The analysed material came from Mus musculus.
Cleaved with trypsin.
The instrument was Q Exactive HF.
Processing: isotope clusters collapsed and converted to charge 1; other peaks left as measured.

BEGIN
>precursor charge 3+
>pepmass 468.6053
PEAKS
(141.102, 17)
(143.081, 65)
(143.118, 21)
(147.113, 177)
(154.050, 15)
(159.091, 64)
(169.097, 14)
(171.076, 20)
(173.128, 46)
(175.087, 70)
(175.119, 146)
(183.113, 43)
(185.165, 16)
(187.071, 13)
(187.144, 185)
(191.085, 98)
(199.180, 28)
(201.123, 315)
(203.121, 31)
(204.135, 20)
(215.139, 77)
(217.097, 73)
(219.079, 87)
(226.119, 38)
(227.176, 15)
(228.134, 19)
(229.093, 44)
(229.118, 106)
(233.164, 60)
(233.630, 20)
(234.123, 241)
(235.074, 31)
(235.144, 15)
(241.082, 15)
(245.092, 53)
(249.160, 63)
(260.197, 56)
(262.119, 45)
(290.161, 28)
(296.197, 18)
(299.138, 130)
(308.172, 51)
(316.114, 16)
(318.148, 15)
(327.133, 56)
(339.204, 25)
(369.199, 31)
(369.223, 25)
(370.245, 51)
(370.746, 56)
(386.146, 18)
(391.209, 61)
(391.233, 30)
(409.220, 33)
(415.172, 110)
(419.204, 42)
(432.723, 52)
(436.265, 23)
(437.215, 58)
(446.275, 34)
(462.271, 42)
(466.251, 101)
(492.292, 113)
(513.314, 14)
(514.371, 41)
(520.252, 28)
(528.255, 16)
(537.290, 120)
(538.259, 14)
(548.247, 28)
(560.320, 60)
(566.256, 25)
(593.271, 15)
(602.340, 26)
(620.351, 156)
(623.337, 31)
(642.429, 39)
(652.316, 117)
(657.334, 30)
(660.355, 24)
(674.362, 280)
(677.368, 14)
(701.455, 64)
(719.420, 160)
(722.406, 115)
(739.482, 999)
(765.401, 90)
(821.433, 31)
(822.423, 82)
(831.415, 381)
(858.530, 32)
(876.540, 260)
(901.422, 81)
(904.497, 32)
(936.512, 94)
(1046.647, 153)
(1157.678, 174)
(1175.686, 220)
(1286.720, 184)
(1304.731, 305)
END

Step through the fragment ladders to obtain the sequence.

The precursor's neutral mass is 1402.794 Da, given m/z 468.6053 and charge 3+.

We read the y series from the C-terminus, starting from water plus a proton (19.018):
y1 175.119: +156.101 = R
y? 514.371: +339.252 = unidentified residues
y? 642.429: +128.058 = Q
y? 739.482: +97.053 = P
y? 876.540: +137.058 = H
y? 1046.647: +170.107 = a gap, perhaps A + V, or G + L/I
y? 1175.686: +129.039 = E
y? 1304.731: +129.045 = E
The whole peptide (MH+) lies 99.07 above the last y ion, matching V

So far the sequence reads VEE(170.107 Da)HPQ(339.252 Da)R, with masses in place of the unread parts.

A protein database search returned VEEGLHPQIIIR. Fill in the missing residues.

170.107: GL, 170.106 by calculation
339.252: III, 339.252 by calculation
Its calculated mass is 1402.793 Da, and the precursor gives 1402.794.

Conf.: almost certain, 99%
Peak identities:
y6: 739.482
a2: 201.123
y11: 1304.731
y7: 876.540
y10: 1175.686
y11-H2O: 1286.720
y10-H2O: 1157.678
y9: 1046.647
y1: 175.119
b2: 229.118
EGLH internal: 437.215
GLH internal: 308.172
y6^2+: 370.245
y4: 514.371
y5: 642.429
PQI internal: 339.204
EEG internal: 316.114